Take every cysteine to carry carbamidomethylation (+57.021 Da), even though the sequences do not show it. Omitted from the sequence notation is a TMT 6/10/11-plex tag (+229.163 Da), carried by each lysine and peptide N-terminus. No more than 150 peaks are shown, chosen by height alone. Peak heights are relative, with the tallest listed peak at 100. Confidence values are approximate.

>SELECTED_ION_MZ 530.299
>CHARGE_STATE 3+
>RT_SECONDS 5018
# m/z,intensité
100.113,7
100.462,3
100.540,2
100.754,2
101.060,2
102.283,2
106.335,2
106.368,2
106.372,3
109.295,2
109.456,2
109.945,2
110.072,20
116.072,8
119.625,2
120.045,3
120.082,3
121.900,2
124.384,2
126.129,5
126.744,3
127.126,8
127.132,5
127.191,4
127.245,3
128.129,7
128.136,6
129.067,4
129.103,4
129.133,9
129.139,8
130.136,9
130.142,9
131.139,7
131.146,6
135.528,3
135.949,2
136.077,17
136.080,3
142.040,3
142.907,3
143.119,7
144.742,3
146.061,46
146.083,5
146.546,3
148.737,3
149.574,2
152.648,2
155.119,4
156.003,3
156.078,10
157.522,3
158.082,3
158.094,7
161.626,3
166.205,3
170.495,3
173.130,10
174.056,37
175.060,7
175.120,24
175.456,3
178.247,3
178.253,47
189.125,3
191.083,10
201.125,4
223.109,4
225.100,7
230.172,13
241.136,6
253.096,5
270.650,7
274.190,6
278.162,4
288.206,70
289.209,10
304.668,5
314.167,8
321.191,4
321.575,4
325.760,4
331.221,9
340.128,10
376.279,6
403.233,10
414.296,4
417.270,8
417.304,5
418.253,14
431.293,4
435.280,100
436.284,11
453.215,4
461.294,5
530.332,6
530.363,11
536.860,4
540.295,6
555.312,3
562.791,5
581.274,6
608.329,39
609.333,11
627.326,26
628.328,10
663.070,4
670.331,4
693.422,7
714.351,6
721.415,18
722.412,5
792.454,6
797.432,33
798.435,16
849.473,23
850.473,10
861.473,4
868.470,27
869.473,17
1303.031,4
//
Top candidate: TSW(+3.99)IAGISHDIR
How sure: high
Next best: none
Mods: oxidation to kynurenine on W3
Calculated mass: 1587.8572 Da
Cleavages seen: 11 of 11
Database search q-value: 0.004
Protein's organism: Desulfitobacterium hafniense
Observed mass: 1587.875 Da
Order not fixed by the main ion series: none
Fragment ions: y1 = 175.120, y2 = 288.206, y3 = 403.233, y4 = 540.295, y4 2+ = 270.650, y5 = 627.326, y5 2+ = 314.167, y7 = 797.432, y8 = 868.470, b1 = 331.221, b2 = 418.253, b3 = 608.329, b4 = 721.415, b5 = 792.454, b6 = 849.473, y1-NH3 = 158.094, a4 = 693.422, int(SHD) = 340.128, int(ISHD) = 453.215, imm(H) = 110.072, whole tag = 230.172, tag reporter = 126.129, tag reporter = 127.126, tag reporter = 127.132, tag reporter = 128.129, tag reporter = 128.136, tag reporter = 129.133, tag reporter = 129.139, tag reporter = 130.136, tag reporter = 130.142, tag reporter = 131.139, tag reporter = 131.146, y2 13C = 289.209, b3 13C = 609.333, y5 13C = 628.328, b4 13C = 722.412, y7 13C = 798.435, b6 13C = 850.473, y8 13C = 869.473

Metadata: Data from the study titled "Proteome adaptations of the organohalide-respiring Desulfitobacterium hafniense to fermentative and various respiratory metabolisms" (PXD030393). The sample originates from Desulfitobacterium hafniense DCB-2. Sample conditions: strain: DCB-2; material: cells; extract: OFF-Gel peptide fraction; fraction: 10. Protease: trypsin. Precursors were fragmented using HCD; instrument: Orbitrap Fusion Lumos.